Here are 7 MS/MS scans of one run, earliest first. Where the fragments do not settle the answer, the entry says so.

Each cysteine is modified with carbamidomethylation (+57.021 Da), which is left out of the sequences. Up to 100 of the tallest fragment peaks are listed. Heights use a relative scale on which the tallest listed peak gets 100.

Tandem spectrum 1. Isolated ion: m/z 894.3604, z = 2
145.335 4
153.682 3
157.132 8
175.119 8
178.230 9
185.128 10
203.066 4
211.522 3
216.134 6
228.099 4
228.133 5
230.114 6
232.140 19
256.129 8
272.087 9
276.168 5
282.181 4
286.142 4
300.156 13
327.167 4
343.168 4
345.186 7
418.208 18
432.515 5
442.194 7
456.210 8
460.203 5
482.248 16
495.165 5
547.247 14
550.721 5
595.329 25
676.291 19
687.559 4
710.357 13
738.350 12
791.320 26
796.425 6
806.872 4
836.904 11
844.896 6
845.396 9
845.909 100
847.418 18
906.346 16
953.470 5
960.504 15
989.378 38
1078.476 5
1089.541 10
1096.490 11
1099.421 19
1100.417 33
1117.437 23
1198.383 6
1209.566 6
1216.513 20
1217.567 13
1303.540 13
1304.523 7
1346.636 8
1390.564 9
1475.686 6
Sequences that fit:
- IADSSVQT(ph)DDEEGEGR | 90%
Assigned peaks: 175.119 (y1); 232.140 (y2); 418.208 (y4); 547.247 (y5); 676.291 (y6); 791.320 (y7); 906.346 (y8); 185.128 (b2); 300.156 (b3); 343.168 (y3-H2O); 989.378 (y9-H3PO4); 1117.437 (y10-H3PO4); 1198.383 (y10-NH3); 1216.513 (y11-H3PO4); 1303.540 (y12-H3PO4); 1390.564 (y13-H3PO4); 456.210 (b5-H2O); 157.132 (a2)

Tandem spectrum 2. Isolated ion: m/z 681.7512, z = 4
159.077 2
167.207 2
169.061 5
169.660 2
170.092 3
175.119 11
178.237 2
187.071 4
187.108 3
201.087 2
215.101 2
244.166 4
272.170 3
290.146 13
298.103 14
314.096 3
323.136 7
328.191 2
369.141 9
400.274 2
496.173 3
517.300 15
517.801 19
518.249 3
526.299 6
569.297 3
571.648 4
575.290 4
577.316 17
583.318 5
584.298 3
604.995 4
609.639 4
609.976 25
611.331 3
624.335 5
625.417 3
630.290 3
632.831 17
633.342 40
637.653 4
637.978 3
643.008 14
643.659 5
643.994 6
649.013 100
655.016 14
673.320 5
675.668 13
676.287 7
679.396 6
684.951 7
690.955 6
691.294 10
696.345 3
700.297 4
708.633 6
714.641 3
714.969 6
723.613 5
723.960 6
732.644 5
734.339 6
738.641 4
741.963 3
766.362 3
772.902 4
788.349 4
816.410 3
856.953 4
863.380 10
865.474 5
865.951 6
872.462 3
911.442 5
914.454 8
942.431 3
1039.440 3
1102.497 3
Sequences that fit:
- EGEAAGGDHETES(ph)TS(ph)DKETDIDDR | 20%
- EGEAAGGDHET(ph)ES(ph)TSDKETDIDDR | 20%
- EGEAAGGDHET(ph)ESTS(ph)DKETDIDDR | 15%
- EGEAAGGDHETES(ph)T(ph)SDKETDIDDR | 15%
Positional isomers that this scan does not fully resolve.
Assigned peaks for the leading candidate: 175.119 (y1); 290.146 (y2); 518.249 (y4); 734.339 (y6); 863.380 (y7); 187.071 (b2); 169.061 (b2-H2O); 298.103 (b3-H2O); 369.141 (b4-H2O); 159.077 (a2)

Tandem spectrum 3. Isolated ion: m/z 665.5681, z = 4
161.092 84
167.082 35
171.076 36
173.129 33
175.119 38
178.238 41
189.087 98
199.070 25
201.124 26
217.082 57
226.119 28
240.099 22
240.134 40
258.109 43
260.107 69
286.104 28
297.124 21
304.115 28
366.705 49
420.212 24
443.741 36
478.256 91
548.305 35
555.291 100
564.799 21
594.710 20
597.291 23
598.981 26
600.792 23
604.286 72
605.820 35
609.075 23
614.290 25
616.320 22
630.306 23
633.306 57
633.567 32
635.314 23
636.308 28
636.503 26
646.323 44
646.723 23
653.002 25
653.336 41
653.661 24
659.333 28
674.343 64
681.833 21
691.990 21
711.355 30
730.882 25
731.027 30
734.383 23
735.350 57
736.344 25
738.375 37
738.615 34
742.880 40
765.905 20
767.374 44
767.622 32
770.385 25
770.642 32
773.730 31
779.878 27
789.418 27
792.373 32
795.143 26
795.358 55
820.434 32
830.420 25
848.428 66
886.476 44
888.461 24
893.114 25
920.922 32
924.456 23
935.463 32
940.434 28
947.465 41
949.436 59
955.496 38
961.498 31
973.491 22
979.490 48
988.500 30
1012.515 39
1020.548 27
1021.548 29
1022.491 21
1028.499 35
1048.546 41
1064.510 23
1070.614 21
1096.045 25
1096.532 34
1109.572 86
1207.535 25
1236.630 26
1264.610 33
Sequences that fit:
- TSSESIYSRPGSSIPGS(ph)PGHTIYAK | 90%
Assigned peaks: 366.705 (y6++); 789.418 (y7); 886.476 (y8); 443.741 (y8++); 189.087 (b2); 201.124 (y2-NH3); 955.496 (y9-H3PO4); 478.256 (y9-H3PO4++); 1012.515 (y10-H3PO4); 1109.572 (y11-H3PO4); 555.291 (y11-H3PO4++); 171.076 (b2-H2O); 258.109 (b3-H2O); 161.092 (a2); 286.104 (int. SSE-H2O); 304.115 (int. SSE)

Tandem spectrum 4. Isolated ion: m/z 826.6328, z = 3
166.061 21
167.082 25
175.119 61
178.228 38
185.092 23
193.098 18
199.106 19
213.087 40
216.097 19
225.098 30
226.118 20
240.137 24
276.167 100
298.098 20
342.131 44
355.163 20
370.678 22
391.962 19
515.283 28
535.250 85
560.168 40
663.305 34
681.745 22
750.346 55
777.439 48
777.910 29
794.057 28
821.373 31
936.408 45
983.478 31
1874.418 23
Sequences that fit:
- (pyro)-QS(ph)PDEFCHSDFEDASQGSDTR | 65%
- (pyro)-QSPDEFCHS(ph)DFEDASQGSDTR | 25%
Positional isomers that this scan does not fully resolve.
Assigned peaks for the leading candidate: 175.119 (y1); 276.167 (y2); 535.250 (y5); 663.305 (y6); 750.346 (y7); 821.373 (y8); 936.408 (y9); 342.131 (int. PDE)

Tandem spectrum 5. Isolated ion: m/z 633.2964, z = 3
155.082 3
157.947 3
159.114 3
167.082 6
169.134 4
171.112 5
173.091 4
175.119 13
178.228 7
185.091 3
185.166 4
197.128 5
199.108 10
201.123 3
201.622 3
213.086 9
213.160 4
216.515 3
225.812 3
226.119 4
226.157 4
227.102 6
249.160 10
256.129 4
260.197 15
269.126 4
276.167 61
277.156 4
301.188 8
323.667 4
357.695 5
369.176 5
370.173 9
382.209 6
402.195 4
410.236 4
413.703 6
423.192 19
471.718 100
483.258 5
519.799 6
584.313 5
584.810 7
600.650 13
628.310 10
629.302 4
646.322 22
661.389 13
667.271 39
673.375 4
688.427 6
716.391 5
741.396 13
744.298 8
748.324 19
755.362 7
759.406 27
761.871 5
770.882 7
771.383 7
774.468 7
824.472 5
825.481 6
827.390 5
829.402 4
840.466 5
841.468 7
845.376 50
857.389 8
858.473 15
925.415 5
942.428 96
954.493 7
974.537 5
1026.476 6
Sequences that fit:
- YLTAS(ph)QLVPPDNQDTR | 65%
- YLT(ph)ASQLVPPDNQDTR | 35%
Positional isomers that this scan does not fully resolve.
Assigned peaks for the leading candidate: 175.119 (y1); 276.167 (y2); 748.324 (y6); 845.376 (y7); 423.192 (y7++); 942.428 (y8); 471.718 (y8++); 277.156 (b2); 744.298 (b6); 857.389 (b7); 646.322 (b6-H3PO4); 759.406 (b7-H3PO4); 858.473 (b8-H3PO4); 249.160 (a2); 155.082 (int. TA-H2O); 169.134 (int. VP-CO); 173.091 (int. TA); 185.091 (int. PD-CO); 185.166 (int. LV-CO); 197.128 (int. VP); 213.086 (int. PD); 213.160 (int. LV); 667.271 (int. PPDNQD)

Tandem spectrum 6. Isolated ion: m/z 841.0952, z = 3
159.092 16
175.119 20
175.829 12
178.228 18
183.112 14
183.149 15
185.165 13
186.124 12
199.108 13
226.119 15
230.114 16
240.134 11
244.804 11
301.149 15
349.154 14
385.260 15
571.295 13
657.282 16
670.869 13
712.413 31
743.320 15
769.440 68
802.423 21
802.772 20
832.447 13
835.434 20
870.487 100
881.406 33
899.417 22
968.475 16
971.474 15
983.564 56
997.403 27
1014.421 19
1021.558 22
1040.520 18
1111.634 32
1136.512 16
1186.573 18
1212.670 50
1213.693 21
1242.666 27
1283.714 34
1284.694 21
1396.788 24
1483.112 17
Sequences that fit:
- KGDS(ph)SAEELKLATQLTGPVMPIR | 55%
- KGDSS(ph)AEELKLATQLTGPVMPIR | 40%
Positional isomers that this scan does not fully resolve.
Assigned peaks for the leading candidate: 175.119 (y1); 385.260 (y3); 712.413 (y6); 769.440 (y7); 870.487 (y8); 983.564 (y9); 1111.634 (y10); 1212.670 (y11); 1283.714 (y12); 1396.788 (y13); 186.124 (b2); 301.149 (b3); 997.403 (b9); 657.282 (b7-H3PO4); 899.417 (b9-H3PO4); 835.434 (precursor-NH3+++); 230.114 (int. TQ)

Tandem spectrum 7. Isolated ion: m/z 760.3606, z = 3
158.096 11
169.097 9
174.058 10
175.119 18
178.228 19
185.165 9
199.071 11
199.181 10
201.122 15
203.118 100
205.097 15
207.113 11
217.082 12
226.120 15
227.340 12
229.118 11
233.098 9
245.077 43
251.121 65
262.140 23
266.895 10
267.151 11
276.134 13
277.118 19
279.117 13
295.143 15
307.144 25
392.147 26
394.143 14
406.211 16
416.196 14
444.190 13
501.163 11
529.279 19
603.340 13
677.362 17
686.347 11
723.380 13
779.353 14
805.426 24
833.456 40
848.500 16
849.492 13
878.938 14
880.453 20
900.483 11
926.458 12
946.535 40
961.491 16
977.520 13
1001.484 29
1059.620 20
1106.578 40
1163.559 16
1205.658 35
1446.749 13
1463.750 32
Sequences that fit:
- FMDEFFEQVEEIRGFIDK | 90%
Assigned peaks: 262.140 (y2); 848.500 (y7); 1106.578 (y9); 1205.658 (y10); 603.340 (y10++); 805.426 (y13++); 878.938 (y14++); 279.117 (b2); 394.143 (b3); 723.380 (y12-NH3++); 251.121 (a2); 392.147 (int. DEF)

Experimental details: The sample comes from Mus musculus. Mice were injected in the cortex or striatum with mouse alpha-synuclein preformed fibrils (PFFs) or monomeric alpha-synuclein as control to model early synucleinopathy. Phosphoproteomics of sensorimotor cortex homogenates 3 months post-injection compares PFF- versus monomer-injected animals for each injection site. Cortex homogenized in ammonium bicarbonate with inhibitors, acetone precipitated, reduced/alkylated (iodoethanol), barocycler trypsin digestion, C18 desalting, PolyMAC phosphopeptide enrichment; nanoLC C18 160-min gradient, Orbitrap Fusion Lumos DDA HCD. Sample details: strain: C57; material: sensorimotor cortex homogenate; treatment: monomeric alpha-synuclein (control); time: 3 months post-injection; extract: phosphopeptide enrichment (PolyMAC). Proteins were cut into peptides with trypsin. Spectra were recorded on Orbitrap Fusion Lumos using HCD fragmentation.